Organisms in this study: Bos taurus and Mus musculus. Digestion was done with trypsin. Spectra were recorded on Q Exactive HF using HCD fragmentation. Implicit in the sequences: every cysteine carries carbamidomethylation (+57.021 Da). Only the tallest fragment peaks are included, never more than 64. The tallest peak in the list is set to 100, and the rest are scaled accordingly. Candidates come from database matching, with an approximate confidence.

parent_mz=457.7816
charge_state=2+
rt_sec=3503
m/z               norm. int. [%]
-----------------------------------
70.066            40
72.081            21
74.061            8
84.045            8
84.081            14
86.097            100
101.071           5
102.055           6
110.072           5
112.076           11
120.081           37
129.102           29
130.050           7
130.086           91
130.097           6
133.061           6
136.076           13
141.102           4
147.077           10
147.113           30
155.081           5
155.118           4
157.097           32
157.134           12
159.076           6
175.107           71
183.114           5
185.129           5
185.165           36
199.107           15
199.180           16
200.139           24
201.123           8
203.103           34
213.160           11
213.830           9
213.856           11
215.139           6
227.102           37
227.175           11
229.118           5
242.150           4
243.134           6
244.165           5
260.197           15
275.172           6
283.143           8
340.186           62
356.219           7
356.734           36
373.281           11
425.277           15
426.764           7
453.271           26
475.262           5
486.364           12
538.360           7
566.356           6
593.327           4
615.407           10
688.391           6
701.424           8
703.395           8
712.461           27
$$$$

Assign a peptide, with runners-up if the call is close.
1. TTPELLLK (99%)

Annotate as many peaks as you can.
imm P = 70.066 | a1 = 74.061 | imm E-18 = 84.045 | imm K-17 = 84.081 | imm L/I = 86.097 | imm E = 102.055 | y1-18 = 129.102 | y1-17 = 130.086 | y1 = 147.113 | a2 = 175.107 | internal-TP = 199.107 | internal-LL-28 = 199.180 | b2 = 203.103 | internal-EL-28 = 215.139 | internal-PE = 227.102 | internal-LL = 227.175 | internal-EL = 243.134 | y2 = 260.197 | internal-PEL = 340.186 | internal-ELL = 356.219 | y6^2 = 356.734 | y3 = 373.281 | internal-PELL = 453.271 | y4 = 486.364 | internal-PELLL = 566.356 | y5 = 615.407 | y6 = 712.461

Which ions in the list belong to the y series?
y1, y2, y3, y4, y5 and y6.

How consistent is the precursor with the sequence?
Calculated m/z 457.7815 implies an error of +0.2 ppm.

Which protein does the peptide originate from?
Cytoplasmic dynein 1 heavy chain 1 (Dync1h1, Q9JHU4, Mus musculus), residues 2624 to 2631; it is shared, with other genes numbering 1.

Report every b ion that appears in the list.
b2.